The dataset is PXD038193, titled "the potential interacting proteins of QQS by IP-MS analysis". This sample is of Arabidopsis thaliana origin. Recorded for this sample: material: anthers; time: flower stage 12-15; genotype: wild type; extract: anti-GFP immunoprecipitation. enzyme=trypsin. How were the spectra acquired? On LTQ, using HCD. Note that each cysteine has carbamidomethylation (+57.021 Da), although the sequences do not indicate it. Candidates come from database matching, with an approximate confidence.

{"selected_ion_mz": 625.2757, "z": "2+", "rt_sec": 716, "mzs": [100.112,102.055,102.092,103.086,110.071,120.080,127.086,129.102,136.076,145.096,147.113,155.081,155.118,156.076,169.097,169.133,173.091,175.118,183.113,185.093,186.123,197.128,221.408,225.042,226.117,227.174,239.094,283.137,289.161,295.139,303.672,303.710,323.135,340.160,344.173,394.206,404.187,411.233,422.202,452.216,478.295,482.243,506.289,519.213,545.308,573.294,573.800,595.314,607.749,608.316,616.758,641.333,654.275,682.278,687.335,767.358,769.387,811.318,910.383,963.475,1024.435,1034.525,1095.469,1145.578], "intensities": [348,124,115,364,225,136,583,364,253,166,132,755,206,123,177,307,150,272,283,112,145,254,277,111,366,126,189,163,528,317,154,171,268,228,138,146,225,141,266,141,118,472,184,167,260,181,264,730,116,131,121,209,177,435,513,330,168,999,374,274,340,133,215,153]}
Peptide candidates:
- GPANVEYDDGGR [0.99]
PTMs: none
Explained intensity: 40%
Backbone bonds with an ion: 9 of 11
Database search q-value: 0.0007
Annotation: y1 175.118; y3 289.161; y4 404.187; y5 519.213; y6 682.278; y7 811.318; y8 910.383; y9 1024.435; y10 1095.469; b2 155.081; b3 226.117; b4 340.160; b4-NH3 323.135; b5-NH3 422.202; a2 127.086; precursor-NH3²⁺ 616.758; internal-PAN 283.137; imm. E 102.055; imm. Y 136.076